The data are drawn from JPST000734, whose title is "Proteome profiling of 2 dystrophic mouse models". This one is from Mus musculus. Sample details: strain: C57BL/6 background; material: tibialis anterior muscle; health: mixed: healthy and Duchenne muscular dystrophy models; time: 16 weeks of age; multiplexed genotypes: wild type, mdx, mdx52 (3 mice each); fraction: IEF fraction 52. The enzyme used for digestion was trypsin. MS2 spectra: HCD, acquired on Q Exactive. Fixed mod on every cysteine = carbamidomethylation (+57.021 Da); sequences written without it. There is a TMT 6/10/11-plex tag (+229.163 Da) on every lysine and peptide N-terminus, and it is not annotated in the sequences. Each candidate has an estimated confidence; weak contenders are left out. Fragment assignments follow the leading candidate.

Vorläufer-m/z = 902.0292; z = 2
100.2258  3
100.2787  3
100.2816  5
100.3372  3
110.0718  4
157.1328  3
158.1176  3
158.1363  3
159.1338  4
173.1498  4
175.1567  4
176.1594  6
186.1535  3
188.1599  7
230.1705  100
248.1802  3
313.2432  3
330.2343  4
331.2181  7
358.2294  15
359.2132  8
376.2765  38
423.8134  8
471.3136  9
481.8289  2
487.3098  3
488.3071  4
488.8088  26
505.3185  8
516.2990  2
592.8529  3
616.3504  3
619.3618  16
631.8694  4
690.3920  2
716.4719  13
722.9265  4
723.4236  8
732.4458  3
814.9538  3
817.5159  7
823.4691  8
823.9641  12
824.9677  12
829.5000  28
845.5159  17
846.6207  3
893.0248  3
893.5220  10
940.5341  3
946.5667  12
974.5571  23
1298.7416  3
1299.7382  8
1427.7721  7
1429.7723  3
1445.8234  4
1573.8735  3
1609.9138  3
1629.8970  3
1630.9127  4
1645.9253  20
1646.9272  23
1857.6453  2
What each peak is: y1+ +K = 376.2765, y2+ +E = 505.3185, y3+ +N = 619.3618, y4+ +L = 732.4458, y5+ +P = 829.5000, y8++ +KEE = 722.9265, b1+ +E = 359.2132, b2+ +K = 716.4719, b3+ +E = 845.5159, b4+ +E = 974.5571, b6++ +PL = 592.8529, b7+ +N = 1298.7416, b8+ +E = 1427.7721, y2-H2O+ = 487.3098, y6-H2O+ = 940.5341, a1+ = 331.2181, a3+ = 817.5159, a4+ = 946.5667, precursor-H2O++ = 893.0248, precursor-NH3++ = 893.5220, internal-KEE = 616.3504, cleaved tag = 230.1705
Leading candidate: EKEEPLNEK, probability 99%
Monoisotopic mass: 1802.0394 Da | Matched intensity: 56% | From protein: Mitochondrial inner membrane m-AAA protease component AFG3L2 (Afg3l2, Q8JZQ2) | Location: 791-799 | Species: Mus musculus